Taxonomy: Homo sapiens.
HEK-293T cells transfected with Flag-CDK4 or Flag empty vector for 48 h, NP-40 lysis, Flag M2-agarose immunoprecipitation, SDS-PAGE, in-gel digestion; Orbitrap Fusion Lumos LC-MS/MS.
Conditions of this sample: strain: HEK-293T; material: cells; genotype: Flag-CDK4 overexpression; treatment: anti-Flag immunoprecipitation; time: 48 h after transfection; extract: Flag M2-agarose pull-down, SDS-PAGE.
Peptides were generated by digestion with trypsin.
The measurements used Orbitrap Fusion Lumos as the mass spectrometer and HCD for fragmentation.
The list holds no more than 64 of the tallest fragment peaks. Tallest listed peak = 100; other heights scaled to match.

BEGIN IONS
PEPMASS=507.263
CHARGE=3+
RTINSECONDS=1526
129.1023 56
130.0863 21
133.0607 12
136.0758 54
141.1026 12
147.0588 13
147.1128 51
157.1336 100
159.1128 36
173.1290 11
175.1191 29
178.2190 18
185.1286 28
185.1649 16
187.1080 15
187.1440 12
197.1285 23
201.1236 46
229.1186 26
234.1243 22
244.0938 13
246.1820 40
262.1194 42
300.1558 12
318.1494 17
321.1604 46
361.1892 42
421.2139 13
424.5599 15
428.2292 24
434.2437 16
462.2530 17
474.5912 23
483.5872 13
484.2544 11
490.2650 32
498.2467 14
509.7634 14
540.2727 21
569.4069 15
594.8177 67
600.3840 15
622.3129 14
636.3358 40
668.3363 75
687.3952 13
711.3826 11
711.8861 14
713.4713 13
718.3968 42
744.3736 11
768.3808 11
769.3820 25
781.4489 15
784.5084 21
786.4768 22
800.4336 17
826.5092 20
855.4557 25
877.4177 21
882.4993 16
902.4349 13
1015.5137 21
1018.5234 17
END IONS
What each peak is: 147.1128 y1 | 321.1604 y2 | 434.2437 y3 | 718.3968 y6 | 855.4557 y7 | 428.2292 y7^2 | 1018.5234 y8 | 509.7634 y8^2 | 594.8177 y10^2 | 668.3363 y11^2 | 483.5872 y12^3 | 185.1286 b2 | 129.1023 y1-H2O | 130.0863 y1-NH3 | 636.3358 y11-CH4SO^2 | 484.2544 b5-H2O | 421.2139 b8-H2O^2 | 157.1336 a2 | 318.1494 int(LM[+15.9949]G) | 136.0758 Y immonium
Suggested sequence: ALM[+15.9949]GLYHGQVLC[+71.0371]K, probability 90%
Formula: C67H110N18O18S2
Theoretical neutral mass: 1518.7687 Da
Share of listed intensity explained: 46%
Species: Homo sapiens
Measured neutral mass: 1518.767 Da